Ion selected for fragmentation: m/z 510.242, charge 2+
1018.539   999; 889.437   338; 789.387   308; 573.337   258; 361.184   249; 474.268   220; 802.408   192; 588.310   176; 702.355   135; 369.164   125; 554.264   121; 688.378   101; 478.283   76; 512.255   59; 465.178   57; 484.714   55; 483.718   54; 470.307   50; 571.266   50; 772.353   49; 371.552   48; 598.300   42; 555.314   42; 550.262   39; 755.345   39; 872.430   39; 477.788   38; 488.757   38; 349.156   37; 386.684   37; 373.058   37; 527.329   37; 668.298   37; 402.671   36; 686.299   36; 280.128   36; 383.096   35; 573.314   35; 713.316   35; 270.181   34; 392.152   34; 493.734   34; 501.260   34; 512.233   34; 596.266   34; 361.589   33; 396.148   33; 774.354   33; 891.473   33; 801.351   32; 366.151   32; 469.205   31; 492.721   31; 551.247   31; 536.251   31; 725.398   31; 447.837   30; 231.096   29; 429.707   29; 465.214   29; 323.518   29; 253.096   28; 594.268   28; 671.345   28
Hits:
1) ETSNNLDAR	almost certain
PTMs: none
Molecular formula: C39H66N14O18
Monoisotopic mass: 1018.4680 Da
Bond coverage: 5 of 8
Protein: ABC transporter, periplasmic substrate-binding protein (BruAb1_1026, Q57DA8)
Organism: Brucella abortus
Order not shown by the fragments: E1-T2, D7-R9
Peak identities: 231.096 is b2, 361.184 is y3, 386.684 is y7-NH3²⁺, 474.268 is y4, 588.310 is y5, 702.355 is y6, 772.353 is y7-NH3, 789.387 is y7, 872.430 is y8-H2O

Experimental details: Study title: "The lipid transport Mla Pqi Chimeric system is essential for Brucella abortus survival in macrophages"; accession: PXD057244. Sampled organism(s): Brucella abortus. Sample conditions: material: cell lysate; extract: Strep-tag affinity pull-down of MpcA (MagStrep XT beads). enzyme=trypsin. Instrument = timsTOF Pro.